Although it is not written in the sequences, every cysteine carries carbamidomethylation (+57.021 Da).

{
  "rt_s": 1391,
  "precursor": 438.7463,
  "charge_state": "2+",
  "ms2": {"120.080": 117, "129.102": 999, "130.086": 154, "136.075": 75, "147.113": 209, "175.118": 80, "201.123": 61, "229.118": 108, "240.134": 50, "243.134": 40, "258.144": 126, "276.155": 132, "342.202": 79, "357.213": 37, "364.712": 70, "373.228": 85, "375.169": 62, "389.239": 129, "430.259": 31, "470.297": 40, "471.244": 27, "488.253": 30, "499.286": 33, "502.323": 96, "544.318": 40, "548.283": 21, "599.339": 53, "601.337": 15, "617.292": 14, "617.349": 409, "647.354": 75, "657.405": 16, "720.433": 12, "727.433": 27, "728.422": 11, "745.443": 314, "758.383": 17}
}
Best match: MKDILEK
Certainty: very high
Mods: none; Calculated monoisotopic mass: 875.4786 Da; Precursor mass error: -0.7 ppm; Bonds covered: 6 of 6; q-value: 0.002; Taxon: Homo sapiens; Observed mass: 875.478 Da
Peak assignments: 129.102 is y1-H2O | 617.349 is y5 | 745.443 is y6 | 147.113 is y1 | 130.086 is y1-NH3 | 276.155 is y2 | 389.239 is y3 | 258.144 is y2-H2O | 229.118 is int(DI) | 502.323 is y4 | 373.228 is y6(2+) | 342.202 is int(DIL) | 364.712 is y6-NH3(2+) | 375.169 is b3 | 201.123 is int(DI-CO) | 599.339 is y5-H2O | 470.297 is int(KDIL) | 243.134 is int(LE) | 357.213 is int(KDI) | 488.253 is b4 | 471.244 is int(DILE) | 727.433 is y6-H2O | 601.337 is b5 | 728.422 is y6-NH3

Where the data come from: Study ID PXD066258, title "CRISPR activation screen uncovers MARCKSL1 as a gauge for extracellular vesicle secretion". The sample material stems from Homo sapiens. TurboID streptavidin pull-down gel bands; reduction, alkylation, in-gel trypsin digestion. Digestion enzyme: trypsin. Ion dissociation was performed by HCD.